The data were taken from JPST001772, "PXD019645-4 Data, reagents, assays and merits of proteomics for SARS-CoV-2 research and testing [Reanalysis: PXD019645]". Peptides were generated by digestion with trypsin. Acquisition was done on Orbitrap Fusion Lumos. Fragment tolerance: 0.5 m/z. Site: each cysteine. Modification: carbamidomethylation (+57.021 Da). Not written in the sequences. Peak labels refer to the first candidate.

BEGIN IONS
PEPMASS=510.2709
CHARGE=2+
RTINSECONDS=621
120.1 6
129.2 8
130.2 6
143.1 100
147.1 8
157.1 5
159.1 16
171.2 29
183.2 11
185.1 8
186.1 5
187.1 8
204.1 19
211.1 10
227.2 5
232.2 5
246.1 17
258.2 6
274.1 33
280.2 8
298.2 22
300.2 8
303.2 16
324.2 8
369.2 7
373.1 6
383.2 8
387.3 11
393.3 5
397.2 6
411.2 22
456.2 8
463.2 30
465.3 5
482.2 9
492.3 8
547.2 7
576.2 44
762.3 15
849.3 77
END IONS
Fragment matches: [(147.1, "y1"), (204.1, "y2"), (303.2, "y3"), (463.2, "y4"), (232.2, "y4^2+"), (576.2, "y5"), (762.3, "y6"), (849.3, "y7"), (171.2, "b2"), (258.2, "b3"), (129.2, "y1-18"), (187.1, "y2-17"), (143.1, "a2"), (159.1, "imm(W)")]
Candidate sequences:
1. AVSWLCVGK (prob. 0.99)
Modified residues: only the fixed ones
Calculated mass: 1018.5270 Da
Precursor error: +0.3 ppm
Matched intensity: 60%
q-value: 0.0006
Neutral mass: 1018.527 Da